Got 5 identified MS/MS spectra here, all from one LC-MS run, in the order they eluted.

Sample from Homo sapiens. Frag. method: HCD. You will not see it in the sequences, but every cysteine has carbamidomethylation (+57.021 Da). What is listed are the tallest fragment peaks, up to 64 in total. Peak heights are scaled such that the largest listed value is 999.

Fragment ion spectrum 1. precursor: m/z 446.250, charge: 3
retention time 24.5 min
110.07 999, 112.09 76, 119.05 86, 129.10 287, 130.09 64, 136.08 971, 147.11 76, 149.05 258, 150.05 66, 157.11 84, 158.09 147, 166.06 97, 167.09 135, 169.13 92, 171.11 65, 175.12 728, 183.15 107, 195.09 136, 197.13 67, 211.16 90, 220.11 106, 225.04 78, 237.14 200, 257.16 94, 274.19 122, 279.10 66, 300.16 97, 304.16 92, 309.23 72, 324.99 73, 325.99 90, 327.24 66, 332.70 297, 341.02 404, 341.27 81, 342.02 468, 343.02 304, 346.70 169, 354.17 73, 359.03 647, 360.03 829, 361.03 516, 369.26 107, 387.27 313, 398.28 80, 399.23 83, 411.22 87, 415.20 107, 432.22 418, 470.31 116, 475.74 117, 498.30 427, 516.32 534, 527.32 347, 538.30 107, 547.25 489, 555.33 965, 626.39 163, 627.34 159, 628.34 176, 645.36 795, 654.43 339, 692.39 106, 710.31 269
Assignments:
110.07: immonium H
555.33: b5+
645.36: y5+
175.12: y1+
516.32: y4+
498.30: b4+
387.27: y3+
346.70: b6++
627.34: y5-H2O+
158.09: y1-NH3+
274.19: y2+
475.74: b8++
470.31: a4+
369.26: b3+
538.30: b5-NH3+
692.39: b6+
300.16: LEG internal
257.16: y2-NH3+
411.22: b7++
157.11: y1-H2O+
399.23: VLEG internal
341.27: a3+
112.09: immonium R-NH3
Suggested sequence: RVLEGHEELVR
Assignment confidence: 99%
Measured neutral mass: 1335.728 Da; Stretches of unproven order: R1-L3

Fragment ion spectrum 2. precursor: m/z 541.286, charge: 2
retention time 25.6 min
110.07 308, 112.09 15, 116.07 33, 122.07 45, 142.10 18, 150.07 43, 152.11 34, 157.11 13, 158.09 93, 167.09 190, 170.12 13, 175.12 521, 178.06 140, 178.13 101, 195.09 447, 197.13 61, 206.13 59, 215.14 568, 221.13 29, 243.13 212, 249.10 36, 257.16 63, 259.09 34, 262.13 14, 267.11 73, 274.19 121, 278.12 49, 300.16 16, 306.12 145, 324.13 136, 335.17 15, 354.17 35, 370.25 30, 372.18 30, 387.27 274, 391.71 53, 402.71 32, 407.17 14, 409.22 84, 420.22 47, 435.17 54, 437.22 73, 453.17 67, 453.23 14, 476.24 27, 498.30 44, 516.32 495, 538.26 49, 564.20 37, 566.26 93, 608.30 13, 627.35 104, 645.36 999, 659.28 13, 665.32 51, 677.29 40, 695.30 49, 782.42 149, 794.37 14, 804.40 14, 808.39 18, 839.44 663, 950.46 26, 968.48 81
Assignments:
645.36: y5+
839.44: y7+
215.14: a2+
175.12: y1+
516.32: y4+
195.09: GH internal
110.07: immonium H
387.27: y3+
243.13: b2+
167.09: GH-CO internal
782.42: y6+
306.12: EGH-H2O internal
324.13: EGH internal
274.19: y2+
627.35: y5-H2O+
158.09: y1-NH3+
566.26: b5+
409.22: a4+
968.48: y8+
267.11: HE internal
437.22: b4+
453.17: EGHE internal
257.16: y2-NH3+
391.71: y6++
538.26: a5+
695.30: b6+
420.22: y7++
498.30: y4-H2O+
677.29: b6-H2O+
249.10: HE-H2O internal
354.17: EEL-H2O internal
259.09: EE internal
372.18: EEL internal
370.25: y3-NH3+
808.39: b7+
300.16: b3+
112.09: immonium R-NH3
157.11: y1-H2O+
Suggested sequence: LEGHEELVR
Assignment confidence: 99%
Measured neutral mass: 1080.557 Da; Stretches of unproven order: none

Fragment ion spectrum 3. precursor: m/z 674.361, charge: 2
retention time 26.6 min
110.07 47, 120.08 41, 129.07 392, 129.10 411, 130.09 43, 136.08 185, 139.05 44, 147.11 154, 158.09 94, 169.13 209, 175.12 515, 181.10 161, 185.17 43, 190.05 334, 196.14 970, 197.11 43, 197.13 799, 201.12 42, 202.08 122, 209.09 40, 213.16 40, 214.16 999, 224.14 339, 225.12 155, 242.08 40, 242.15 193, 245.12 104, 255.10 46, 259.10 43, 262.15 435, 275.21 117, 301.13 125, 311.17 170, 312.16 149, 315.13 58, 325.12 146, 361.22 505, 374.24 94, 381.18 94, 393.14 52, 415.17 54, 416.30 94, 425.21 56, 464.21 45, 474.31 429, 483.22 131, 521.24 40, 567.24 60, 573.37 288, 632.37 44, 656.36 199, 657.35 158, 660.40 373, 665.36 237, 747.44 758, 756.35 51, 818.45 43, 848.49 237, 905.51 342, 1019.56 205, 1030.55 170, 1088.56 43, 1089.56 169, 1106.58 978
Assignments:
214.16: a2+
1106.58: y11+
747.44: y7+
175.12: y1+
361.22: y3+
262.15: y2+
474.31: y4+
660.40: y6+
905.51: y9+
224.14: b2-H2O+
573.37: y5+
848.49: y8+
665.36: prec-H2O++
1019.56: y10+
242.15: b2+
311.17: b3-H2O+
1089.56: y11-NH3+
225.12: b2-NH3+
312.16: b3-NH3+
483.22: b5-NH3+
202.08: SN internal
245.12: y2-NH3+
158.09: y1-NH3+
425.21: b4-H2O+
1088.56: y11-H2O+
185.17: VI-CO internal
259.10: SNG internal
201.12: IS internal
213.16: VI internal
Suggested sequence: QISNGTSSVIVSR
Assignment confidence: 90%
Measured neutral mass: 1346.707 Da; Stretches of unproven order: Q1-I2

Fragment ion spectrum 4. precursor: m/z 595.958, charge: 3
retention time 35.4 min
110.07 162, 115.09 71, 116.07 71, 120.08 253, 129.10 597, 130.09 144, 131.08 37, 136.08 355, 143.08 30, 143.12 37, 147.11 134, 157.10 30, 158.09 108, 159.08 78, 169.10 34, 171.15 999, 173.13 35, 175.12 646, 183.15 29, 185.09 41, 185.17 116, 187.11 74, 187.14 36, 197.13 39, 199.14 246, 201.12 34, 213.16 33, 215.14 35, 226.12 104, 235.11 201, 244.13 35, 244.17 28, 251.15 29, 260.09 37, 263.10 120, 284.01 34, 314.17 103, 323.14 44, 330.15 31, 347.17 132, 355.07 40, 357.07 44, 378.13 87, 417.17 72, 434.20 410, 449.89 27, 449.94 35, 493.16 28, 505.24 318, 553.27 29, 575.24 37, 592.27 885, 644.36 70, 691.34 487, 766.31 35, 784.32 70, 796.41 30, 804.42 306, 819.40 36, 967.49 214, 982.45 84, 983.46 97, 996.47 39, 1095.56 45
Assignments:
171.15: a2+
592.27: y6+
175.12: y1+
691.34: y7+
434.20: y4+
136.08: immonium Y
505.24: y5+
804.42: y8+
120.08: immonium F
199.14: b2+
967.49: y9+
235.11: DF-CO internal
347.17: y3+
263.10: DF internal
185.17: IV-CO internal
158.09: y1-NH3+
314.17: b3+
983.46: b8+ iso1
378.13: DFD internal
982.45: b8+
159.08: SA internal
187.11: VS internal
417.17: y4-NH3+
260.09: SGD internal
131.08: SA-CO internal
575.24: y6-NH3+
244.13: DK internal
169.10: VS-H2O internal
213.16: IV internal
493.16: DFDD internal
Suggested sequence: VVDFDDKYIVSASGDR
Assignment confidence: 99%
Measured neutral mass: 1784.852 Da; Stretches of unproven order: F4-K7, G14-D15

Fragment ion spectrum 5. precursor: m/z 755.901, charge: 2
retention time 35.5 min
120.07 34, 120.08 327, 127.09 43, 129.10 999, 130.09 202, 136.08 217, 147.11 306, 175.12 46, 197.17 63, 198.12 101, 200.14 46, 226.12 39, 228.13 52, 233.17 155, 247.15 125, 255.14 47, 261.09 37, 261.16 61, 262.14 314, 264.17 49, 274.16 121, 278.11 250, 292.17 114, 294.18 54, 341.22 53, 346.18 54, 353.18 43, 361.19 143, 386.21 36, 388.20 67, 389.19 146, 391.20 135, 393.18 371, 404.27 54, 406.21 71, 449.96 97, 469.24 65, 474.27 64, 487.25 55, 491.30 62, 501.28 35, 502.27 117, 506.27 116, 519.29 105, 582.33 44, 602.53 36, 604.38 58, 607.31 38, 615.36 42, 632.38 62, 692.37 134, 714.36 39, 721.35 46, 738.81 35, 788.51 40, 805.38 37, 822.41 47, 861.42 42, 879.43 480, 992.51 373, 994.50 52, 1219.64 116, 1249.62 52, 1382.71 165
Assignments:
129.10: y1-H2O+
879.43: y8+
992.51: y9+
393.18: y3+
262.14: y2+
147.11: y1+
278.11: YN internal
136.08: immonium Y
130.09: y1-NH3+
1382.71: y12+
389.19: b3-NH3+
391.20: YNI internal
274.16: b2-H2O+
502.27: b4-NH3+
1219.64: y11+
506.27: y4+
292.17: b2+
519.29: b4+
406.21: b3+
388.20: b3-H2O+
491.30: a4+
632.38: b5+
604.38: a5+
346.18: TIM internal
341.22: NIL internal
228.13: NI internal
264.17: a2+
822.41: y7+
721.35: y6+
200.14: NI-CO internal
861.42: y8-H2O+
615.36: b5-NH3+
607.31: y5+
805.38: y7-NH3+
386.21: LGTN internal
501.28: b4-H2O+
Suggested sequence: KYNILGTNTIMDK
Assignment confidence: 99%
Measured neutral mass: 1509.787 Da; Stretches of unproven order: none